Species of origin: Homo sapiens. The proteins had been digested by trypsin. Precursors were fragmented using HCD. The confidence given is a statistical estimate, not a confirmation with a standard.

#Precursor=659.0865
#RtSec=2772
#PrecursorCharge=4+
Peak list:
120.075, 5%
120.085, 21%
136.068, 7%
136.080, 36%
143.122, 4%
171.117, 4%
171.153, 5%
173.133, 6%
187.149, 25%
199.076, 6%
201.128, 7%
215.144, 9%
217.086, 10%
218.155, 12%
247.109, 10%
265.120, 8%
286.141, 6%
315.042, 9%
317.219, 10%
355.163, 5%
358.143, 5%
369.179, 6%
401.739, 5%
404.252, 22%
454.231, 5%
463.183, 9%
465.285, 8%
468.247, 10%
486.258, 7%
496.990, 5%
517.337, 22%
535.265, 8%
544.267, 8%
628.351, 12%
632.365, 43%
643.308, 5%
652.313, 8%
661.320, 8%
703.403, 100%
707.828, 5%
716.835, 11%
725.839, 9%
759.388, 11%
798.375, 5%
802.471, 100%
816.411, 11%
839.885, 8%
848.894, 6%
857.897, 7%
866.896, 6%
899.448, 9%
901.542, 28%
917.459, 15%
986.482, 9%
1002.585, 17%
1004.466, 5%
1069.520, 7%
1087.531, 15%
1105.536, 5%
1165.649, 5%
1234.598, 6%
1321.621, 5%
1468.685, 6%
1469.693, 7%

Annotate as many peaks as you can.
247.109 is int YT-H2O | 265.120 is int YT | 286.141 is int VAD | 317.219 is y3 | 401.739 is y8^2+ | 404.252 is y4 | 465.285 is b4 | 517.337 is y5 | 544.267 is b10-H2O^2+ | 628.351 is b5 | 632.365 is y6 | 661.320 is b12-H2O^2+ | 703.403 is y7 | 725.839 is b13-H2O^2+ | 759.388 is b6 | 802.471 is y8 | 816.411 is b7 | 857.897 is b15-H2O^2+ | 866.896 is b15^2+ | 899.448 is b8-H2O | 901.542 is y9 | 917.459 is b8 | 986.482 is b9-H2O | 1002.585 is y10 | 1087.531 is b10-H2O | 1105.536 is b10 | 1165.649 is y11 | 1234.598 is b11-H2O | 1321.621 is b12-H2O | 1468.685 is b13 | 1469.693 is b13 iso1

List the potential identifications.
TILHYMGTSTFSEYTVVADISVAK, 99%

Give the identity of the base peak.
m/z 802.471 is due to y8, that is, the last 8 residues (VADISVAK), charge 1+.

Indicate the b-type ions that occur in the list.
b4, b5, b6, b7, b8, b10, b13 and b15.